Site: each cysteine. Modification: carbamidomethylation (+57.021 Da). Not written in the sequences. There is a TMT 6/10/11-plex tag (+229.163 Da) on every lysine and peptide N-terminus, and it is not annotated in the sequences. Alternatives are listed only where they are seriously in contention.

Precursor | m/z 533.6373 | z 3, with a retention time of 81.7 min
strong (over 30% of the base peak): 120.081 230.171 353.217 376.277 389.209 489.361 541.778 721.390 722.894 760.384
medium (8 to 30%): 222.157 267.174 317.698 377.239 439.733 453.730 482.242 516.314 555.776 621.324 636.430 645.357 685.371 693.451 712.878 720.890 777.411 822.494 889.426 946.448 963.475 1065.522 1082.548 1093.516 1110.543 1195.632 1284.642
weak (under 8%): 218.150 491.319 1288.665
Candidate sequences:
  FREDEGFIK	almost certain, 99%
Modified residues: only the fixed ones | Bonds covered: 7 of 8 | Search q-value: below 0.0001 | Measured neutral mass: 1597.890 Da
Fragment matches: 376.277 (y1+), 389.209 (b4++), 120.081 (immonium F), 489.361 (y2+), 230.171 (cleaved tag), 760.384 (b4-NH3+), 946.448 (b6-NH3+), 1082.548 (a7+), 693.451 (y4+), 822.494 (y5+), 555.776 (b7++), 516.314 (b2-NH3+), 1110.543 (b7+), 636.430 (y3+), 777.411 (b4+), 482.242 (b6++), 453.730 (b5++), 645.357 (b3-NH3+), 267.174 (b2++), 1093.516 (b7-NH3+), 963.475 (b6+), 377.239 (b1+), 889.426 (b5-NH3+)

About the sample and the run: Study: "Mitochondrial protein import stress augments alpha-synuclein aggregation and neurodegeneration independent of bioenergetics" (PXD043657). Sample origin: Mus musculus. Recorded for this sample: material: spinal cord, Triton X-100 insoluble fraction; extract: 0.5% Triton X-100 insoluble fraction. Digestion of the proteins employed trypsin. Run on Orbitrap Fusion Lumos.